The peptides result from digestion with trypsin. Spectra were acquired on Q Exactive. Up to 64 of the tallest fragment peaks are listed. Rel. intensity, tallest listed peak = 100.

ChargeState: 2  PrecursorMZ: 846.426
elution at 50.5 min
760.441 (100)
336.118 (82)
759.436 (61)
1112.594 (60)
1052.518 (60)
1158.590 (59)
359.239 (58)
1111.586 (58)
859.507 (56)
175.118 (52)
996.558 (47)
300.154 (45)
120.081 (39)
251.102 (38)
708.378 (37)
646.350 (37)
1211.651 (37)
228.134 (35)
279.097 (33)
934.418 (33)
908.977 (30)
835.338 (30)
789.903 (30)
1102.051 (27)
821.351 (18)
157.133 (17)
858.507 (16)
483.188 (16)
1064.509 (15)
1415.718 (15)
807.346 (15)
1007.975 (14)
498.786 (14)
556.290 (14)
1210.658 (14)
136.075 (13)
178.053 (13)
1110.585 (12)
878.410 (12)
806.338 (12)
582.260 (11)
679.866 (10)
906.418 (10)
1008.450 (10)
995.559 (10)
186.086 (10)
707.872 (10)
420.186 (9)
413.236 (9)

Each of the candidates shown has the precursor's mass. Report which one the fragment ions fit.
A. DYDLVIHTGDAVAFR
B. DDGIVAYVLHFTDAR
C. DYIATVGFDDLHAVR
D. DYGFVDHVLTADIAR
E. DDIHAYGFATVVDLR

Option D. Matches (b and y ions) = 2 for A, 2 for B, 2 for C, 11 for D and 2 for E.

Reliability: high
Assigned peaks: imm. F (120.081) | imm. Y (136.075) | y1 (175.118) | a2 (251.102) | b2 (279.097) | internal ADI (300.154) | b3 (336.118) | y3 (359.239) | b4 (483.188) | b5 (582.260) | y6 (646.350) | y7 (759.436) | y8 (858.507) | y9 (995.559) | y10 (1110.585)